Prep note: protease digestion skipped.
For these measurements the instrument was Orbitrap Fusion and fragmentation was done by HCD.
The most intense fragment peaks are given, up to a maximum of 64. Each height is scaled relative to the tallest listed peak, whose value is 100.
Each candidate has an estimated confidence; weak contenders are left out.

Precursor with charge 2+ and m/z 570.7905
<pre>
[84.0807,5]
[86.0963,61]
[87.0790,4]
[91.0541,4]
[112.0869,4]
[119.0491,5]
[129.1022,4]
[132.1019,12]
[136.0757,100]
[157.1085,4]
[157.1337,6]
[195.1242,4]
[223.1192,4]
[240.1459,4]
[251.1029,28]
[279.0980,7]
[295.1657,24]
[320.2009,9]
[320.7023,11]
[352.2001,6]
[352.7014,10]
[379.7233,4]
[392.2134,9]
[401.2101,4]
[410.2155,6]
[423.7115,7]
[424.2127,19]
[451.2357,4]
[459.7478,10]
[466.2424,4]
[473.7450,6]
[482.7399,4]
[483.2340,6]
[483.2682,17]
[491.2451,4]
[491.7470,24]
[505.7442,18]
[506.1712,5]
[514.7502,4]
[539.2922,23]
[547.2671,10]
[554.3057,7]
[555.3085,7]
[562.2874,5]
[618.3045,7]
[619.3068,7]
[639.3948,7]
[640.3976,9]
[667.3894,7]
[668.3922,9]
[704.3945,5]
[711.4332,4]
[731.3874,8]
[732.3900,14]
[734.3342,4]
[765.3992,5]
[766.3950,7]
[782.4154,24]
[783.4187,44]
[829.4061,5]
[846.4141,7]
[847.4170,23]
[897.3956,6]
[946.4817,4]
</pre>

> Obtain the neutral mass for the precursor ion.
M = (m/z − 1.00728) × 2 = 1139.566 Da.

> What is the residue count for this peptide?
Residue count: 9.

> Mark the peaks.
mz,ion
132.10,y1
295.17,y2
547.27,b4
618.30,b5
731.39,b6
846.41,b7
423.71,b7++
410.22,y7-H2O++
240.15,b2-CH4SO
483.27,b4-CH4SO
554.31,b5-CH4SO
667.39,b6-CH4SO
782.42,b7-CH4SO
84.08,Imm-K-NH3
86.10,Imm-L/I
112.09,Imm-R-NH3
136.08,Imm-Y

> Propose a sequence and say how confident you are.
  RM[Oxidation]KDALDYL: confident